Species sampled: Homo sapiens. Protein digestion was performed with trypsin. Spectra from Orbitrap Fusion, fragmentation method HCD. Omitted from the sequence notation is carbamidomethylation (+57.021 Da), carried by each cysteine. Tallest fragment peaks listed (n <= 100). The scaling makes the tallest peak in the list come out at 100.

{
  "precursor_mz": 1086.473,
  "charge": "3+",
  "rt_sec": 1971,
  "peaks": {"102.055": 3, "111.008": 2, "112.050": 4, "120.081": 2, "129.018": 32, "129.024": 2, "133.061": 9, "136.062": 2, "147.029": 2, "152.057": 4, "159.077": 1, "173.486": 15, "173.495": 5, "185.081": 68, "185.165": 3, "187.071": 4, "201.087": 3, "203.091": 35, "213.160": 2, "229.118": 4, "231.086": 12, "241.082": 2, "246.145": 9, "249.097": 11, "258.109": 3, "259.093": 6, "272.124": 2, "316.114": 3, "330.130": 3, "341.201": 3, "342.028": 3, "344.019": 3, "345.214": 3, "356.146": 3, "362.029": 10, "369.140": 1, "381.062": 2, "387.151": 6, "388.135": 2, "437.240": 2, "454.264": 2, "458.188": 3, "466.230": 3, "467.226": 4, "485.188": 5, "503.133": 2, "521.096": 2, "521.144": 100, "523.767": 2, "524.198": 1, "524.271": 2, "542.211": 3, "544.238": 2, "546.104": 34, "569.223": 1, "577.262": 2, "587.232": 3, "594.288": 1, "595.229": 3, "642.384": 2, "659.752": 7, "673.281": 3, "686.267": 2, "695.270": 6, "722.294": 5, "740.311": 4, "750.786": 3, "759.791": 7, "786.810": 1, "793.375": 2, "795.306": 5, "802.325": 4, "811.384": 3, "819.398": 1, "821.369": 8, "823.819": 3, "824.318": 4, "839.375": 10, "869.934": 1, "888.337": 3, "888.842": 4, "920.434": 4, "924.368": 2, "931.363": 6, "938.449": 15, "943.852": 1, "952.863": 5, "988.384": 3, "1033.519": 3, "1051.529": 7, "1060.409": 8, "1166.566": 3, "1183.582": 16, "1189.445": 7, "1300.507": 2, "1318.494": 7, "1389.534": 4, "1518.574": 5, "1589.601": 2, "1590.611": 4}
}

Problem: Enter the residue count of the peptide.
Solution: It has 29 residues.

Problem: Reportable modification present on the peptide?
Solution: Negative.

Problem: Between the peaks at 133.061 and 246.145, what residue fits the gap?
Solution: The distance between the peaks is 113.084, which fits the residue mass of leucine or isoleucine (L/I), 113.084.

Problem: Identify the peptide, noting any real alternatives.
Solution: REEEEEEEEEAEAGEEAVPEEEGPTVVLN (99%)

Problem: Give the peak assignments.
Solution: Imm-E = 102.055 | y1 = 133.061 | y2-NH3 = 229.118 | y2 = 246.145 | int(EAG) = 258.109 | int(AEA) = 272.124 | int(GEE) = 316.114 | int(EEA) = 330.130 | y3 = 345.214 | int(PEE) = 356.146 | int(EAGE) = 387.151 | int(EEE) = 388.135 | int(PEEE) = 485.188 | int(PEEEG) = 542.211 | b4 = 544.238 | b9++ = 595.229 | y6 = 642.384 | b10++ = 659.752 | b5 = 673.281 | b11-H2O++ = 686.267 | b11++ = 695.270 | b12-H2O++ = 750.786 | b12++ = 759.791 | b13++ = 795.306 | b6 = 802.325 | b14++ = 823.819 | b14++ iso1 = 824.318 | b15++ = 888.337 | b15++ iso1 = 888.842 | b7 = 931.363 | b16-H2O++ = 943.852 | b16++ = 952.863 | b17++ = 988.384 | b8 = 1060.409 | y11-NH3 = 1166.566 | y11 = 1183.582 | b9 = 1189.445 | b10 = 1318.494 | b11 = 1389.534 | b12 = 1518.574 | b13 = 1589.601 | b13 iso1 = 1590.611

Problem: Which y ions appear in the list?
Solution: y1, y2, y3, y6 and y11.

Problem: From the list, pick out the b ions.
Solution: b4, b5, b6, b7, b8, b9, b10, b11, b12, b13, b14, b15, b16 and b17.

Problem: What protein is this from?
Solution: Chromogranin-A (CHGA, P10645), residues 227 to 255.